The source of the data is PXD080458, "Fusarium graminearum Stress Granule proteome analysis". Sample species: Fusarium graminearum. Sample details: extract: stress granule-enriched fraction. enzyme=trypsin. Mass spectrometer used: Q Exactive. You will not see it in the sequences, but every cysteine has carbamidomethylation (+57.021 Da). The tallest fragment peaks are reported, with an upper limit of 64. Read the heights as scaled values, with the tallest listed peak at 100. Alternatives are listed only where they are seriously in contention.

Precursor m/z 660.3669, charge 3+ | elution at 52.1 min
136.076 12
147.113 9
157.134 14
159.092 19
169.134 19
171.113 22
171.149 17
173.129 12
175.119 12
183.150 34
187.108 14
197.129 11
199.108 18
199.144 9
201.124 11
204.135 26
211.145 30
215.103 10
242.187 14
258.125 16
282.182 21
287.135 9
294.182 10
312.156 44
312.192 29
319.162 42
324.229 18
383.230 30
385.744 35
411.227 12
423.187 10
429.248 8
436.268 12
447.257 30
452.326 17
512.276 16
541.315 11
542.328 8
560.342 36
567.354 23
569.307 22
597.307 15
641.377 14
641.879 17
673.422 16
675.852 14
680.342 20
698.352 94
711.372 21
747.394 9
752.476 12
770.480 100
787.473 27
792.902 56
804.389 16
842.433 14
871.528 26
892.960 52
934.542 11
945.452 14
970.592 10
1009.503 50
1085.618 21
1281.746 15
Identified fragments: y_1 147.11; y_2 204.14; y_3 319.16; y_4 447.26; y_5 560.34; y_6 673.42; y_7 770.48; y_7++ 385.74; y_8 871.53; y_8++ 436.27; y_9 970.59; y_10 1085.62; y_12 1281.75; y_12++ 641.38; b_2 199.11; b_3 312.19; b_4 383.23; b_5 569.31; b_6 698.35; b_9 1009.50; y_2-NH3 187.11; y_4-H2O 429.25; y_5-H2O 542.33; y_7-H2O 752.48; b_3-H2O 294.18; b_6-H2O 680.34; a_2 171.11; a_5 541.32; PV-CO internal 169.13; VT-CO internal 173.13; PI-CO internal 183.15; PV internal 197.13; VT internal 201.12; PI internal 211.15; VD internal 215.10; IK internal 242.19; AW internal 258.13; PIA internal 282.18; PVD internal 312.16; PII internal 324.23; PVDV internal 411.23; PIIK internal 452.33; PVDVT internal 512.28; PIIKD internal 567.35; PIAWE internal 597.31; W immonium 159.09; y_12++ isotope 641.88
Assignment: TPIAWEPVDVTPIIKDGK
Reliability: very high, 98%
Calculated mass: 1978.0775 Da
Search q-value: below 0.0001
Residues whose order the peaks leave open: T1-P2, P7-V8